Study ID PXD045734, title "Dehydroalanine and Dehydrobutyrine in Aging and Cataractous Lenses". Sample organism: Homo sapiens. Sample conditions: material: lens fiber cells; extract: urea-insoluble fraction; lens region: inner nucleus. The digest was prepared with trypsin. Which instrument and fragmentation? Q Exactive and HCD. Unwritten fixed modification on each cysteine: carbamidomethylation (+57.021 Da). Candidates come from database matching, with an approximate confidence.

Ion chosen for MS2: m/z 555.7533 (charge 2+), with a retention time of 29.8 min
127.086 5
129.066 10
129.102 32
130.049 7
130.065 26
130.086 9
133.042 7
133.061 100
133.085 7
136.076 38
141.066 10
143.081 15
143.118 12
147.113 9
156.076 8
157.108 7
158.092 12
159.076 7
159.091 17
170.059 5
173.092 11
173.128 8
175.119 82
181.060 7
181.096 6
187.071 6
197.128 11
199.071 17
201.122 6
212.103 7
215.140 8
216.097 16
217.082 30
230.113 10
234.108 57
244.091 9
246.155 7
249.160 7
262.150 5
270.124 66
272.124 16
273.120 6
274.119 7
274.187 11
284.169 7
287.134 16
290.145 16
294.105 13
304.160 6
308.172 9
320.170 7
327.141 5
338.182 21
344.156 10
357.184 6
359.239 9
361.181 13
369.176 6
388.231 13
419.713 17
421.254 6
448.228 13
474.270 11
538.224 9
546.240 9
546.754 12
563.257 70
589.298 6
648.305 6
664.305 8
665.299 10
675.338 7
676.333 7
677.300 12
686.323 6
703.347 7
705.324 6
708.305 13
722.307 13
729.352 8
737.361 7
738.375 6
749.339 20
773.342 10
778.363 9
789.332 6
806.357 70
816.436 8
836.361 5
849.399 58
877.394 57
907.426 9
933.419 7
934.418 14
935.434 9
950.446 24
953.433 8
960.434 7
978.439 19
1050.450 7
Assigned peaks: 133.06 y1 +N | 234.11 y2 +T | 320.17 b2 +RY | 448.23 b3 +Q | 563.26 b4 +D | 749.34 b5 +W | 806.36 b6 +G | 877.39 b7 +A | 978.44 b8 +T | 216.10 y2-H2O | 217.08 y2-NH3 | 287.13 y3-H2O | 344.16 y4-H2O | 789.33 b6-NH3 | 960.43 b8-H2O | 778.36 a6 | 849.40 a7 | 950.45 a8 | 212.10 int. GAT-H2O | 230.11 int. GAT | 136.08 imm. Y | 159.09 imm. W
Best match: RYQDWGATN
Confidence: confident, 99%
Modifications: none
Monoisotopic mass: 1109.4890 Da
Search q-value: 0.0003
Protein match: Gamma-crystallin D (CRYGD, P07320)
Observed mass: 1109.492 Da